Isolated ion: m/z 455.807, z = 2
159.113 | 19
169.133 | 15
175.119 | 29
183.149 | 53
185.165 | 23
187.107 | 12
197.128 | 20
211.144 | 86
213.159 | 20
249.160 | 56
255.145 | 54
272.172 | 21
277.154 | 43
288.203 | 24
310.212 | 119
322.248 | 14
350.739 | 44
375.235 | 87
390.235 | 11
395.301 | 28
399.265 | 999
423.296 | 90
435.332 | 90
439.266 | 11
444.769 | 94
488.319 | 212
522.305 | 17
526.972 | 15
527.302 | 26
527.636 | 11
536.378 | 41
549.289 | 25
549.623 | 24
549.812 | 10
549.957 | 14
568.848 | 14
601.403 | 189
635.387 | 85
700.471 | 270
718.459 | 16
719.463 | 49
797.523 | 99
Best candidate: IPVIISLR (prob. 99%)
Calculated monoisotopic mass: 909.6011 Da
Share of listed intensity explained: 77%
Bond coverage: 7 of 7
Precursor neutral mass: 909.599 Da
Order not shown by the fragments: none
Fragment matches: 175.119 -> y1 | 288.203 -> y2 | 375.235 -> y3 | 488.319 -> y4 | 601.403 -> y5 | 700.471 -> y6 | 350.739 -> y6++ | 797.523 -> y7 | 399.265 -> y7++ | 211.144 -> b2 | 310.212 -> b3 | 423.296 -> b4 | 536.378 -> b5 | 183.149 -> a2 | 395.301 -> a4 | 169.133 -> int PV-CO | 185.165 -> int VI-CO | 197.128 -> int PV | 213.159 -> int VI

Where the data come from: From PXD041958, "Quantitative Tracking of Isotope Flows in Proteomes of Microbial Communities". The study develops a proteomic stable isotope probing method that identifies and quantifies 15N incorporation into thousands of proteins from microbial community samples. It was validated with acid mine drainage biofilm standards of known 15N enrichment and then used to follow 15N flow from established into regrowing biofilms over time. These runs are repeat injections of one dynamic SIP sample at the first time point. Sample details: organism: acid mine drainage microbial community; material: biofilm; time: time point 0; setting: laboratory bioreactor, 40 °C, aerobic. Proteins were cut into peptides with trypsin. Fragmentation by CID; spectra measured on LTQ Orbitrap Velos.